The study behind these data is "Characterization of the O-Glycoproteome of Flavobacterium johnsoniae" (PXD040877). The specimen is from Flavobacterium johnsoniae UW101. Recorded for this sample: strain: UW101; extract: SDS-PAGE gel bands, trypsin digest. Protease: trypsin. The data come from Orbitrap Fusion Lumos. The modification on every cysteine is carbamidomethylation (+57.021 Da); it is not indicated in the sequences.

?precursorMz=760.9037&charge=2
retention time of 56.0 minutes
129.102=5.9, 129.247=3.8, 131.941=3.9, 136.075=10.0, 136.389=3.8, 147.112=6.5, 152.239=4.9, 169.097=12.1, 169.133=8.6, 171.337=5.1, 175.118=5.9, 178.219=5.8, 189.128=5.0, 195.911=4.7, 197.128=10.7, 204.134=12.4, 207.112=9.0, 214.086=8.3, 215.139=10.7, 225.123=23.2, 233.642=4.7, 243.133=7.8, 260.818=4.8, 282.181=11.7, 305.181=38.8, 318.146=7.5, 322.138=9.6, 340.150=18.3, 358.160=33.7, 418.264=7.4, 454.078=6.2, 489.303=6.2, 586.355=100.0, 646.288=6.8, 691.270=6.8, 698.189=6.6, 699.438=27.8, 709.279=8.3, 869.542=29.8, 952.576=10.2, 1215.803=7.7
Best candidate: (ac)-LSDFM(ox)GIIPAITGK (prob. 90%)
Formula: C69H113N15O21S
Monoisotopic mass: 1519.7956 Da
Explained intensity: 74%
Backbone bonds with an ion: 11 of 13
From protein: Mg-chelatase subunit ChlI-like protein (Fjoh_4336, A5FBS5)
Residues whose order the peaks leave open: L1-S2, F4-M5
Ion assignments:
y6	586.355
y3	305.181
b3	358.160
y9	869.542
y7	699.438
b2-H2O	225.123
b3-H2O	340.150
y2	204.134
PA internal	169.097
IPA internal	282.181
a2	215.139
y10-CH4SO	952.576
b6	709.279
b2	243.133
M(ox)GI internal	318.146
y4	418.264
b6-H2O	691.270
y1	147.112
y5	489.303
y1-H2O	129.102